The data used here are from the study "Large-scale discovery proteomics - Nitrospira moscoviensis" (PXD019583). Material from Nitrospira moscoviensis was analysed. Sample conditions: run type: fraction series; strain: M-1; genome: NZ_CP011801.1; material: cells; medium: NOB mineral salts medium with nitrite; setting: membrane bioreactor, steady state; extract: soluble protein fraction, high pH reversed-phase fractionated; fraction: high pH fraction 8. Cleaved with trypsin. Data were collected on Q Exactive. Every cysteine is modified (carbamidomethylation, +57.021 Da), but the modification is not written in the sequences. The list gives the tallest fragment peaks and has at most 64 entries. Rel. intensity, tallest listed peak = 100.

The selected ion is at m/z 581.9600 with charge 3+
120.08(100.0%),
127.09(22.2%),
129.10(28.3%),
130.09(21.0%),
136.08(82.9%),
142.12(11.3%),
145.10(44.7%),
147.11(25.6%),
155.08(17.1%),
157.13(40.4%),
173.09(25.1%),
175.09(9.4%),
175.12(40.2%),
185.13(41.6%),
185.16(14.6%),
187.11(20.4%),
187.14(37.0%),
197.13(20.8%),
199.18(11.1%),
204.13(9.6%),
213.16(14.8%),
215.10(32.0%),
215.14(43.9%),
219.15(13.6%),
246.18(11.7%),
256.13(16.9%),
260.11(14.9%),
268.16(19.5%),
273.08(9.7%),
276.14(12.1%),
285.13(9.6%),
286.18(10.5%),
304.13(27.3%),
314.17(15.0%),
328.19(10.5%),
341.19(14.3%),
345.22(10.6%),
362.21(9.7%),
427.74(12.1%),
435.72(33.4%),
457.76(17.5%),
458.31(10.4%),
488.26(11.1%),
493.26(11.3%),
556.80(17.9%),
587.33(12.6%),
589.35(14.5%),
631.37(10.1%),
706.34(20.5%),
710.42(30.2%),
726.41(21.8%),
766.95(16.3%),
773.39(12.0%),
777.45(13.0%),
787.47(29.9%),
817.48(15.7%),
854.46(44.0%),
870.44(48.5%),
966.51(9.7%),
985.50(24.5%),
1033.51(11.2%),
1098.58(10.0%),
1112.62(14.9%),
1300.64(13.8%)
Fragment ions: 175.12: y1 +R, 345.22: y3 +GI, 458.31: y4 +L, 589.35: y5 +M, 726.41: y6 +H, 854.46: y8 +GA, 427.74: y8^2, 985.50: y9 +M, 493.26: y9^2, 1098.58: y10 +L, 1300.64: y12 +SD, 185.13: b2 +IA, 706.34: y13-NH3^2, 157.13: a2, 260.11: internal MGA
Assignment: IAMQSDLMGAHMLGIR
Estimated confidence: firm
Modified residues: none | Molecular formula: C73H126N22O21S3 | Monoisotopic mass: 1742.8630 Da | Mass error: -2.8 ppm | Backbone bonds with an ion: 10 of 15 | From protein: Methylenetetrahydrofolate reductase (metF, A0A0K2G846) | Order not shown by the fragments: I1-A2, M3-Q4, S5-D6, G9-A10, G14-I15